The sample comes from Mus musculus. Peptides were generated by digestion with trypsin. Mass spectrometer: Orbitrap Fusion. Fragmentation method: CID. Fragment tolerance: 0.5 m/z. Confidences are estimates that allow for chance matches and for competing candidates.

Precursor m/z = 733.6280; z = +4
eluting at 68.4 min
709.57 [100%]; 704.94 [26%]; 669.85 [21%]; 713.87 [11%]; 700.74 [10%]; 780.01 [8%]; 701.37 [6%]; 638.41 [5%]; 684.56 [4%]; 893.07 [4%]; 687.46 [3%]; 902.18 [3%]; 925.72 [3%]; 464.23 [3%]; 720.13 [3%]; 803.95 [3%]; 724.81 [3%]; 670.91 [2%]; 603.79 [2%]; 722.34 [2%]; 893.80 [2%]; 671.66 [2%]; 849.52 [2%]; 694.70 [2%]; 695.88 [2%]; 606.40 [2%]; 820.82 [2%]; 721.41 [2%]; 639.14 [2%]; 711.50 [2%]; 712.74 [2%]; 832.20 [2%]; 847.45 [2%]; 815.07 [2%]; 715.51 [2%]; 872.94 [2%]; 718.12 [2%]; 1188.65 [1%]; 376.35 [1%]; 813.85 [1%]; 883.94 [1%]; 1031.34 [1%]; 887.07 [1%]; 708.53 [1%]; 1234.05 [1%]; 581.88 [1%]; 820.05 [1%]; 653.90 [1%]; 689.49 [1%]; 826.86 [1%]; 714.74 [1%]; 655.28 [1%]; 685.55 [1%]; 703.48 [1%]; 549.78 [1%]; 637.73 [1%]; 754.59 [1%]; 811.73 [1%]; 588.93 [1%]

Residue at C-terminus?
Lysine (K)

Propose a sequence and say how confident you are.
(tmt)-IETQTQEEVRDS(ph)K(tmt)ENTEK(tmt)
Confidence: 98%
Other possibilities: nothing close

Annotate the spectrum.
{"603.79": "y6++", "638.41": "y7-H3PO4++", "687.46": "y7++", "701.37": "b4", "704.94": "y13-H2O+++", "709.57": "parent-H3PO4++++", "713.87": "b10-NH3++ or b10-H2O++", "722.34": "b10++", "780.01": "b11++"}

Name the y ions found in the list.
y6 and y7.

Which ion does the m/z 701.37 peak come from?
The peak at m/z 701.37 is b4: the first 4 residues (IETQ), charge 1+.